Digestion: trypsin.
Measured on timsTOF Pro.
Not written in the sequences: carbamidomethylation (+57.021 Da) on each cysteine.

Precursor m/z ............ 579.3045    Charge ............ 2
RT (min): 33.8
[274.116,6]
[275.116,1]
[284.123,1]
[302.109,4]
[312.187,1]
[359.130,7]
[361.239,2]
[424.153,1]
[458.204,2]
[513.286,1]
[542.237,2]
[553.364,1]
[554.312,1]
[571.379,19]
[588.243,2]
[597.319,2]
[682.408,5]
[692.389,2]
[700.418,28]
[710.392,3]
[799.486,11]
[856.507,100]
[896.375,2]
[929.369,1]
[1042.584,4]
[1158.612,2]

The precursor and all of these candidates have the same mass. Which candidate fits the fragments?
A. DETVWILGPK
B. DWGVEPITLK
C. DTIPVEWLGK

Final answer: B, DWGVEPITLK. Ion matches (b and y): 1 for A, 9 for B and 1 for C.

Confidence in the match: very high
Fragment annotation: 274.116 a2 | 302.109 b2 | 312.187 PIT internal | 359.130 b3 | 361.239 y3 | 458.204 b4 | 513.286 y9-NH3++ | 553.364 y5-H2O | 571.379 y5 | 682.408 y6-H2O | 700.418 y6 | 799.486 y7 | 856.507 y8 | 1042.584 y9